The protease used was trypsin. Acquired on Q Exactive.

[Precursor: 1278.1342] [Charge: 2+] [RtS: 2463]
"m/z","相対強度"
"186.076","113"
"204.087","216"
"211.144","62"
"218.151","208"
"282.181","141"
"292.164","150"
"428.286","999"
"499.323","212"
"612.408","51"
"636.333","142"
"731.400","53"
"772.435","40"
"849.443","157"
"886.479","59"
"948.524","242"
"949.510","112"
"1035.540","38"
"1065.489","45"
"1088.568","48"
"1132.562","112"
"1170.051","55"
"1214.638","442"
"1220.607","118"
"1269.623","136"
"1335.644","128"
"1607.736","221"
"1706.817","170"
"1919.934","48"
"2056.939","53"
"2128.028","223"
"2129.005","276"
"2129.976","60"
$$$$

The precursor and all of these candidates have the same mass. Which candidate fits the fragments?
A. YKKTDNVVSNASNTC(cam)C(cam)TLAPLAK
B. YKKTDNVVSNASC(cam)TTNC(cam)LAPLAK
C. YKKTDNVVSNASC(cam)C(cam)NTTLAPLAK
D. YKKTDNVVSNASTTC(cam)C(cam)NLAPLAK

B fits best. In terms of matched b and y ions, the counts are 16 for A, 19 for B, 17 for C and 17 for D.

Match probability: 0.99
Ions assigned: 218.151 y(2) | 428.286 y(4) | 499.323 y(5) | 612.408 y(6) | 772.435 y(7) | 886.479 y(8) | 1088.568 y(10) | 1335.644 y(12) | 1607.736 y(15) | 1706.817 y(16) | 1919.934 y(18) | 1132.562 y(21)^2 | 292.164 b(2) | 636.333 b(5) | 849.443 b(7) | 948.524 b(8) | 1035.540 b(9) | 1220.607 b(11) | 2056.939 b(18) | 1269.623 prec-NH3^2 | 211.144 internal PL | 282.181 internal LAP